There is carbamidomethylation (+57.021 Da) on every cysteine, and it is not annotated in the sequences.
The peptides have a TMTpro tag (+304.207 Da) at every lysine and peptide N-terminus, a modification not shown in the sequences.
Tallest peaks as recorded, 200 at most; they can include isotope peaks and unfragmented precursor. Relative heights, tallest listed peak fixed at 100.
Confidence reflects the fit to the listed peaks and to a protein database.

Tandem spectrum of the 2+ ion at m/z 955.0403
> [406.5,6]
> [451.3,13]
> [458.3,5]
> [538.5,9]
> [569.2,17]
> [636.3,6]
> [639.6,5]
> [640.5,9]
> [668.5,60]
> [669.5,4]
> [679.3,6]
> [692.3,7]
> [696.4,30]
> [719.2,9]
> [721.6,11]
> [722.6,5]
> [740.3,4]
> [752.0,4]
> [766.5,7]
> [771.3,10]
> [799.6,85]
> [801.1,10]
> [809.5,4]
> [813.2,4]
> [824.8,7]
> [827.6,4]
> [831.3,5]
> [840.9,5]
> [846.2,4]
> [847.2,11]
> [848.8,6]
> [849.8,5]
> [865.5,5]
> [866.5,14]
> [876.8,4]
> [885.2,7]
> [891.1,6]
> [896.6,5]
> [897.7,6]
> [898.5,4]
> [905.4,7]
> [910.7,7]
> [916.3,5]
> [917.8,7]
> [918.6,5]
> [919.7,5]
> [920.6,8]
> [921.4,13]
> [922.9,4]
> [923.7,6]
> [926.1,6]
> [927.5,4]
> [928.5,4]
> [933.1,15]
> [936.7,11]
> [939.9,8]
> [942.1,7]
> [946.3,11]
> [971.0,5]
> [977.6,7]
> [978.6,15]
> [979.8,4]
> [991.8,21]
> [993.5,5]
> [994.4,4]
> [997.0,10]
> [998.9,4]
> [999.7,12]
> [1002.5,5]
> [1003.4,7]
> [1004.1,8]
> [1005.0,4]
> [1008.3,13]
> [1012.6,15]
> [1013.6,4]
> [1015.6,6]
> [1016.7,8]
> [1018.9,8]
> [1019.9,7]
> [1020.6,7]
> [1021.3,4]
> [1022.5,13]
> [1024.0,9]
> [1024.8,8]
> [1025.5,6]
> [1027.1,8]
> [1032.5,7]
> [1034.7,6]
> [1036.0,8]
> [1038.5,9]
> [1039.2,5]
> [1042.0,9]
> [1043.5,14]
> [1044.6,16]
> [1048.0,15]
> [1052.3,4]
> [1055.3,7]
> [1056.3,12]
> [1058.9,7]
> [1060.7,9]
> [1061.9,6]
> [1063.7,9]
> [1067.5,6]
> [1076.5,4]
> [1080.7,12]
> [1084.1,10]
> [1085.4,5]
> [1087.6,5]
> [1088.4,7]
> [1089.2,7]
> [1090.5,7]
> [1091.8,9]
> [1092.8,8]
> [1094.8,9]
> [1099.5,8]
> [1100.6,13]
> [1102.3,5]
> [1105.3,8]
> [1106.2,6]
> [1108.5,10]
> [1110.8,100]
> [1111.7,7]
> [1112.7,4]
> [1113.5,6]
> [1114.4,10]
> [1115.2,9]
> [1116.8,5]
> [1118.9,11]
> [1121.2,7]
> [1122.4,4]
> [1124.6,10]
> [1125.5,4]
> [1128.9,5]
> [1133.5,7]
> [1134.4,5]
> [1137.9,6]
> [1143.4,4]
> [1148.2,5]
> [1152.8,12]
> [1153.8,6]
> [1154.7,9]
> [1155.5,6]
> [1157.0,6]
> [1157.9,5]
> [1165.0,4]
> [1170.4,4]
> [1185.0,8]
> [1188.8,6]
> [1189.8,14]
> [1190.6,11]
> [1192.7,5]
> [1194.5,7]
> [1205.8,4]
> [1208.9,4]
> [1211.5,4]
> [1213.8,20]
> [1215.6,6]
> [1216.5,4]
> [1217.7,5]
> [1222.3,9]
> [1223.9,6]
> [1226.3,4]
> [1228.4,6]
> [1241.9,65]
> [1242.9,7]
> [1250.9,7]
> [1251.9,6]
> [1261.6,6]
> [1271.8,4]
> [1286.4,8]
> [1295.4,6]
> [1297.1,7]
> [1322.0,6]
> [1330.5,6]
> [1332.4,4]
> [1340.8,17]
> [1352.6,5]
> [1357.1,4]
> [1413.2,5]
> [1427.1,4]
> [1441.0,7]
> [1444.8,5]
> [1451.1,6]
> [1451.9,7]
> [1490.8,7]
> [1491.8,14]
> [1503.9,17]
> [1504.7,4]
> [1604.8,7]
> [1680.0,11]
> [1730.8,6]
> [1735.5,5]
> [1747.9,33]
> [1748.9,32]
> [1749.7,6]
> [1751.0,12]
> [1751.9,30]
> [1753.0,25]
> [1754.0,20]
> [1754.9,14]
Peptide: TYVMPFGLGTSK (0.99)
Modified residues: only the fixed ones | Bond coverage: 11 of 11 | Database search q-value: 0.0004 | From protein: Cytochrome P450 7B1 (Cyp7b1, Q60991) | Species: Mus musculus | Observed mass: 1908.066 Da
Fragment assignments: 406.5 is b1+; 451.3 is y1+; 538.5 is y2+; 569.2 is b2+; 639.6 is y3+; 640.5 is a3+; 668.5 is b3+; 669.5 is b3+ isotope; 696.4 is y4+; 799.6 is b4+; 809.5 is y5+; 866.5 is y6+; 896.6 is b5+; 946.3 is p-H2O++; 1043.5 is b6+; 1100.6 is b7+; 1110.8 is y8+; 1111.7 is y8+ isotope; 1213.8 is b8+; 1241.9 is y9+; 1242.9 is y9+ isotope; 1340.8 is y10+; 1503.9 is y11+; 1504.7 is y11+ isotope

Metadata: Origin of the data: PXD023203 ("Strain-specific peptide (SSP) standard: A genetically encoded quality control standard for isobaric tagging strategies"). Organism: Mus musculus. The proteins underwent trypsin digestion. Mass spectrometer: Orbitrap Eclipse. Fragmentation method: CID. Low-resolution MS/MS; allow 0.5 m/z on fragment masses.